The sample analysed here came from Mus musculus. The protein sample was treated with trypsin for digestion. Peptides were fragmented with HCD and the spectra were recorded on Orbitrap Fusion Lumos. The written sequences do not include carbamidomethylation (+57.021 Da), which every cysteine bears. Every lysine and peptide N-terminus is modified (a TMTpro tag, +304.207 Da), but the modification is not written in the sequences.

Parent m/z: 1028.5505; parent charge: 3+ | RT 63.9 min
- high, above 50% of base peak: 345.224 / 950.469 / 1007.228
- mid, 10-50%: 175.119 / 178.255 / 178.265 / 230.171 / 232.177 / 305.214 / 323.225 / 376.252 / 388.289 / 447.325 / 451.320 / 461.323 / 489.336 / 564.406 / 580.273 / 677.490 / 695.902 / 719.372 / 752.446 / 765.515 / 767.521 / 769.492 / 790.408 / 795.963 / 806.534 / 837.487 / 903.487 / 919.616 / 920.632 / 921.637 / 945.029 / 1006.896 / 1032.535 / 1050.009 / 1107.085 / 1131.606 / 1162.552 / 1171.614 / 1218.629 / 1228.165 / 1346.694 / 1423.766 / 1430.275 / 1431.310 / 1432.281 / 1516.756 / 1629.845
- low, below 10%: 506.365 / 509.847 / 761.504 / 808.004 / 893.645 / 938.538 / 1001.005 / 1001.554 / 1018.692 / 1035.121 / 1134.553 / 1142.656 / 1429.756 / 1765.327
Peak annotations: {"y1 +R": 175.12, "y3 +GI": 345.22, "y7": 719.37, "y8 +A": 790.41, "y9 +I": 903.49, "y10 +E": 1032.54, "y11 +V": 1131.61, "y12 +S": 1218.63, "y13 +Q": 1346.69, "b1 +A": 376.25, "b2 +L": 489.34, "b3 +K": 921.64, "b3^2+": 461.32, "b4 +P": 1018.69, "b4^2+": 509.85, "b7^2+ +PCD": 695.90, "b8^2+ +L": 752.45, "b9^2+ +S": 795.96, "y15-CH4SO": 1516.76, "y16-CH4SO": 1629.85, "a3": 893.65, "intact tag": 305.21}
Best candidate: ALKPPCDLSM[Oxidation]QSVEIAGTTDGIR
Probability: 99%
Monoisotopic mass: 3082.6288 Da
Precursor mass error: +0.3 ppm
Intensity explained: 37%
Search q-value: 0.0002
From protein: Long-chain-fatty-acid--CoA ligase 1 (Acsl1, P41216)
Protein positions: 50-72
Protein's organism: Mus musculus
Neutral mass: 3082.630 Da